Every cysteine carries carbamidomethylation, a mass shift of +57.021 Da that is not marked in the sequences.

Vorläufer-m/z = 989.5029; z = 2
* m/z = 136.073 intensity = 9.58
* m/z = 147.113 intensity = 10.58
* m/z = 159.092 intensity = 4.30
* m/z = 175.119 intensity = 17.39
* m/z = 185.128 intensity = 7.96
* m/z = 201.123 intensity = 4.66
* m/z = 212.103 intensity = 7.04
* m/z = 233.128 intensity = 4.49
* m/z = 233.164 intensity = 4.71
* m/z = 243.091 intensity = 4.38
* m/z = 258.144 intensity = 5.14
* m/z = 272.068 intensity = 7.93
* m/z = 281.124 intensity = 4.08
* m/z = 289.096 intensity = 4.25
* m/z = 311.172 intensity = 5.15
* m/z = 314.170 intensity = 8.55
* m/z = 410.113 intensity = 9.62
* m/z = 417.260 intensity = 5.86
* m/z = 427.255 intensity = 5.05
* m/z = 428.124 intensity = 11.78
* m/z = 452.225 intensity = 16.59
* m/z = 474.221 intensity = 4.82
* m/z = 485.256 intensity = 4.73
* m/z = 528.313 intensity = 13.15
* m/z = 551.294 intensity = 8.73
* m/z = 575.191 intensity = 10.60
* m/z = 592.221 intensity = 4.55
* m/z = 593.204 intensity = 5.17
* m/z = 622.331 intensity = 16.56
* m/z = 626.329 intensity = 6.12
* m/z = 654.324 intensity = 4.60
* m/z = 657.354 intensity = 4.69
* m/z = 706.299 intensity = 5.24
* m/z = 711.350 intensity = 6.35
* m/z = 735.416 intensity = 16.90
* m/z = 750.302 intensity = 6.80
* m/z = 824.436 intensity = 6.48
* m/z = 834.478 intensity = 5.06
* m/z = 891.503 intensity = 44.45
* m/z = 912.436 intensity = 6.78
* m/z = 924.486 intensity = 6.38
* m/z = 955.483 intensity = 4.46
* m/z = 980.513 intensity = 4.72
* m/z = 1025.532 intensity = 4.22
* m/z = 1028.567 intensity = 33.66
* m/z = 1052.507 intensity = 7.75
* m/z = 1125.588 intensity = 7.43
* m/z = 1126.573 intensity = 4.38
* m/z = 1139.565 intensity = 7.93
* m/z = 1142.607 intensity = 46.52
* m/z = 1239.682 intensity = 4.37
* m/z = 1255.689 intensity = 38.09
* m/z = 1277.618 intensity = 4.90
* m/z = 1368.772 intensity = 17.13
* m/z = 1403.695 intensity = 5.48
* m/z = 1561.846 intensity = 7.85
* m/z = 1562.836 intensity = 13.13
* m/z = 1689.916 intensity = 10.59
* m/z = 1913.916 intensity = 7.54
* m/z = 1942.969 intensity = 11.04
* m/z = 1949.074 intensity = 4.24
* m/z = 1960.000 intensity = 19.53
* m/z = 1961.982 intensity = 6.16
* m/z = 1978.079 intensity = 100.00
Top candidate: QCSSFLLNHGVLAVGYGR
ID confidence: very strong
Molecular formula: C87H136N26O25S
Mass error: +1.1 ppm
Share of listed intensity explained: 43%
Bonds covered: 12 of 17
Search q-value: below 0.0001
Precursor neutral mass: 1976.991 Da
Stretches of unproven order: Q1-C2, S3-F5, G15-G17
Explained peaks:
175.119: y_1
185.128: int(LA)
272.068: b_2-NH3
289.096: b_2
452.225: y_4
551.294: y_5
592.221: b_5-H2O
593.204: b_5-NH3
622.331: y_6
735.416: y_7
834.478: y_8
891.503: y_9
1028.567: y_10
1125.588: y_11-NH3
1142.607: y_11
1255.689: y_12
1368.772: y_13
1689.916: y_16

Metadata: The biological source of the sample is Schistosoma mansoni. The sample: material: male posterior third (back end); time: adult, 45 days after mouse infection; sex: male. Proteolysis was carried out with trypsin.